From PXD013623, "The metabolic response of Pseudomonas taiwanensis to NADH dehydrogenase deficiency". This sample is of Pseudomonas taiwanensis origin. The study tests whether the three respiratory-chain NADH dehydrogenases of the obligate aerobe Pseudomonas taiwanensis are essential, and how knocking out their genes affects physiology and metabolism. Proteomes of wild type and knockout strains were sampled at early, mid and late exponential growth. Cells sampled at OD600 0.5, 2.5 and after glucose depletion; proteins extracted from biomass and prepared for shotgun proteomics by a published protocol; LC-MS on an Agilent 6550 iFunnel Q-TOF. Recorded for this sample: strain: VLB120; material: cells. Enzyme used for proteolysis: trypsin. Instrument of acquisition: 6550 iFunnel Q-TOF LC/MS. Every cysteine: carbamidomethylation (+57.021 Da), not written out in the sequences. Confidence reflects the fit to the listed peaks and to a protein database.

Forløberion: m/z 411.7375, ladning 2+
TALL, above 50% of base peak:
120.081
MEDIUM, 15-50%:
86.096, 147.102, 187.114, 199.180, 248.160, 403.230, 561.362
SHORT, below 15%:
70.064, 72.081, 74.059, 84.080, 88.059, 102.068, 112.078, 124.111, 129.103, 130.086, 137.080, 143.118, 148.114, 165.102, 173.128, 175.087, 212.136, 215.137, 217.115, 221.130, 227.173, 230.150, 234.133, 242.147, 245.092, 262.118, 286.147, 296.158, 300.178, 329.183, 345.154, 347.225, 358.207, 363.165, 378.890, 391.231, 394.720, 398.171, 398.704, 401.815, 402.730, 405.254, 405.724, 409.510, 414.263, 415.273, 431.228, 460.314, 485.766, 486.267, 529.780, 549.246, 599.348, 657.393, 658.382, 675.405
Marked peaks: 120.081: F immonium; 86.096: L/I immonium; 248.160: y2; 561.362: y5; 403.230: parent-NH3++; 675.405: y6; 658.382: y6-NH3; 262.118: b2; 347.225: y3; 129.103: y1-H2O; 402.730: parent-H2O++; 460.314: y4; 72.081: V immonium; 74.059: T immonium; 84.080: K-NH3 immonium; 130.086: y1-NH3; 245.092: b2-NH3; 363.165: b3; 230.150: y2-H2O; 215.137: internal-TL; 329.183: internal-NTL; 345.154: b3-H2O; 657.393: y6-H2O
Match: FNTLVTK
Assignment confidence: confident
Matched intensity: 60% | Backbone bonds with an ion: 5 of 6 | Protein match: Glutamine synthetase (glnA, A0ABR6V297) | Position in protein: 225-231 | Order taken from the database: T6-K7